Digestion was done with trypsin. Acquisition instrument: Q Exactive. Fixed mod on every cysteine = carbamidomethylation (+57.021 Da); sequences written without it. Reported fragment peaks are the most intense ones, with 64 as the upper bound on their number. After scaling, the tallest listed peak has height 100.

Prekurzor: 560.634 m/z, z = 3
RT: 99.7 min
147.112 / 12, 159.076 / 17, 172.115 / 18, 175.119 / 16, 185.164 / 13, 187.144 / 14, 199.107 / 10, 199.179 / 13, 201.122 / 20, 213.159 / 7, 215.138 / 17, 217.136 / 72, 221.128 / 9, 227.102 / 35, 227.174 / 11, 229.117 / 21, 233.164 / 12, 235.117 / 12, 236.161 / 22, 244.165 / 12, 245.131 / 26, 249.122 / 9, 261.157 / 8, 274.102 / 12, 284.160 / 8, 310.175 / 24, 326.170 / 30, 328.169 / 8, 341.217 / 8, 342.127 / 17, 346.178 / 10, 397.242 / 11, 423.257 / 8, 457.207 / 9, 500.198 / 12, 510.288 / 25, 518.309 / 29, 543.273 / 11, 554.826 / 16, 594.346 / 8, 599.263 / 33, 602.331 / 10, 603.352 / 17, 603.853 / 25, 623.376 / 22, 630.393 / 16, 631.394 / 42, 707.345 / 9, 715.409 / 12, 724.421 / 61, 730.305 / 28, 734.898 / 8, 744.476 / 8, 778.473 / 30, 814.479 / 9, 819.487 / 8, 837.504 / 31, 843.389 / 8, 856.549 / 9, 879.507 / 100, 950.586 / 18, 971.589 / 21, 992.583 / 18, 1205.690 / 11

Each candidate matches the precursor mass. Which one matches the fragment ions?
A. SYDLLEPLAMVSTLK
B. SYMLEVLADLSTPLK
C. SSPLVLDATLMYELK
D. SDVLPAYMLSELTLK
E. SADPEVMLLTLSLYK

The answer is E. Matched b and y ions by option: 2 for A, 2 for B, 1 for C, 1 for D and 14 for E.

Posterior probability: 99%
Peak assignments: 147.112 [y1+], 159.076 [b2+], 274.102 [b3+], 310.175 [y2+], 326.170 [internal PEV], 342.127 [internal DPE], 423.257 [y3+], 457.207 [internal PEVM], 500.198 [b5+], 510.288 [y4+], 599.263 [b6+], 623.376 [y5+], 724.421 [y6+], 730.305 [b7+], 819.487 [y7-H2O+], 837.504 [y7+], 843.389 [b8+], 950.586 [y8+]